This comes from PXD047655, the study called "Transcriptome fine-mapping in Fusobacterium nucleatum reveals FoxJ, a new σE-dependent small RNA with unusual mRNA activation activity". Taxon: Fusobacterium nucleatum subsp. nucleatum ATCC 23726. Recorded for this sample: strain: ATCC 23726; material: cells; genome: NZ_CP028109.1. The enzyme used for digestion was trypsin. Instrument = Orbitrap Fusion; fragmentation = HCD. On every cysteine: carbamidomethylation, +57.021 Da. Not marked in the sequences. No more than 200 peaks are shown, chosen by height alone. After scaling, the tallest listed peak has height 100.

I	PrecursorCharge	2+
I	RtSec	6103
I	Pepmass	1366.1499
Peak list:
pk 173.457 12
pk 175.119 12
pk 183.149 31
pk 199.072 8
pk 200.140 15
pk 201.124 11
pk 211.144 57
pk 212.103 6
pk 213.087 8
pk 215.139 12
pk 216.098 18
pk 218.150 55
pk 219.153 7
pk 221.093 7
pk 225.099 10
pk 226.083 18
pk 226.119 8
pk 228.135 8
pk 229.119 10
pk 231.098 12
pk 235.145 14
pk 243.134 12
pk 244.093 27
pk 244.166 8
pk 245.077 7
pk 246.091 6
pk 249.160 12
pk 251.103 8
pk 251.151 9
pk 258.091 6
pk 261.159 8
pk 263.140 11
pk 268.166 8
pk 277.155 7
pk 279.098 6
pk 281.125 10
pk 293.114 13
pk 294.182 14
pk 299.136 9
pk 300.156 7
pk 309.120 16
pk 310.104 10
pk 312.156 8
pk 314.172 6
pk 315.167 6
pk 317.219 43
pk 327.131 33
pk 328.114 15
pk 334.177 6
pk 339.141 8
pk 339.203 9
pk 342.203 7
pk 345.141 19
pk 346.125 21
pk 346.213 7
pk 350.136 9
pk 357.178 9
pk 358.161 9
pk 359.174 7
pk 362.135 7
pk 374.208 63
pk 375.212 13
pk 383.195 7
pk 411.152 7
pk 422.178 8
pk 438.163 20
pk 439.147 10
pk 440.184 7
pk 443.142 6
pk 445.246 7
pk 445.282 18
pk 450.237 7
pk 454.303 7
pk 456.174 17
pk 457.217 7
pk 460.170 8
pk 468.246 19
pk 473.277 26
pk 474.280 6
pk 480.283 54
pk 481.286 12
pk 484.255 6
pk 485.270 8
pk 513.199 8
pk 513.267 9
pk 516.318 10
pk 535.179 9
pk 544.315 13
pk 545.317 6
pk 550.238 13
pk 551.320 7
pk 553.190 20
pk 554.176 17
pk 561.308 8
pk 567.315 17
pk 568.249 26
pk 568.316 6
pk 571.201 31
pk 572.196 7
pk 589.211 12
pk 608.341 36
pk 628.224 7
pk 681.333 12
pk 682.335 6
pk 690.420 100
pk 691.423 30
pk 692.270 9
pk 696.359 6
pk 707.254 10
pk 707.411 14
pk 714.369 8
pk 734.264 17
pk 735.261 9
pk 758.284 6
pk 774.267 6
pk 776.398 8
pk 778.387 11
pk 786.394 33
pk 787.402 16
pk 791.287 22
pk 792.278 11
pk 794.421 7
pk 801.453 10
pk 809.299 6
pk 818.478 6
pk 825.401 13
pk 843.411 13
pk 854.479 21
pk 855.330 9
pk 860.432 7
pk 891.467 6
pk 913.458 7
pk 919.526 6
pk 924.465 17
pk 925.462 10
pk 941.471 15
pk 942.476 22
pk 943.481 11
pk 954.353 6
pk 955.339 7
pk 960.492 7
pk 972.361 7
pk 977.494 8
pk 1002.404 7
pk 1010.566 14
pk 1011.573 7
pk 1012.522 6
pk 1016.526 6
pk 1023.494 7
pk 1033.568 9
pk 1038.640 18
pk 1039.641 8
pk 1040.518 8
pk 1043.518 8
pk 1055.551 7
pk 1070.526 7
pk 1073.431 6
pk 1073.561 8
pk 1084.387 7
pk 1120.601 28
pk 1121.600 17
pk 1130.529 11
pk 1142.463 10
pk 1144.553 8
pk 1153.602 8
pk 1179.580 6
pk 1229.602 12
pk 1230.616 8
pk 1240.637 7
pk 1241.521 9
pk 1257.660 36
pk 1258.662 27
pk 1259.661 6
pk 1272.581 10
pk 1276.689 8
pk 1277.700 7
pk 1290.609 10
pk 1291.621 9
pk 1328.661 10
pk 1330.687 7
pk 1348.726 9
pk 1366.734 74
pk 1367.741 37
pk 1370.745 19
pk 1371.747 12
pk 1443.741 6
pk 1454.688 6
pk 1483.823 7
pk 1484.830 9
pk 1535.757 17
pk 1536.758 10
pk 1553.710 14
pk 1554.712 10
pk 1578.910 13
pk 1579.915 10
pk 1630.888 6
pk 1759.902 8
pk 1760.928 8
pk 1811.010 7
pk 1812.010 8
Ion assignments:
218.150 → y2+ +AK
317.219 → y3+ +V
480.283 → y4+ +Y
690.420 → y6+ +PL
818.478 → y7+ +Q
919.526 → y8+ +T
1033.568 → y9+ +N
1120.601 → y10+ +S
1257.660 → y11+ +H
1370.745 → y12+ +L
1483.823 → y13+ +L
1630.888 → y14+ +F
244.093 → b2+ +EN
345.141 → b3+ +T
589.211 → b5+ +ED
809.299 → b7+ +YG
972.361 → b8+ +Y
200.140 → y2-H2O+
201.124 → y2-NH3+
801.453 → y7-NH3+
1240.637 → y11-NH3+
226.083 → b2-H2O+
327.131 → b3-H2O+
328.114 → b3-NH3+
456.174 → b4-H2O+
571.201 → b5-H2O+
734.264 → b6-H2O+
791.287 → b7-H2O+
954.353 → b8-H2O+
955.339 → b8-NH3+
216.098 → a2+
334.177 → int. YVA
339.141 → int. HSN
339.203 → int. QPL
346.125 → int. TED
350.136 → int. GYE
374.208 → int. PLY
440.184 → int. YEF
460.170 → int. NTED
473.277 → int. PLYV
513.199 → int. YGYE
544.315 → int. PLYVA
219.153 → y2+ isotope
375.212 → int. PLY isotope
474.280 → int. PLYV isotope
481.286 → y4+ isotope
545.317 → int. PLYVA isotope
691.423 → y6+ isotope
1121.600 → y10+ isotope
1258.662 → y11+ isotope
1259.661 → y11+ 2nd isotope
1371.747 → y12+ isotope
1484.830 → y13+ isotope
Call: ENTEDYGYEFLLHSNTQPLYVAK
Probability correct: 99%
Modifications: none
Elemental formula: C124H179N29O41
Calculated mass: 2730.2813 Da
Matched intensity: 38%
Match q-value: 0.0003
Protein match: Putative dipeptidase (pepD2, D5RFX7)
Protein positions: 350-372
Residues whose order the peaks leave open: E1-N2, E4-D5, Y6-G7, P18-L19, A22-K23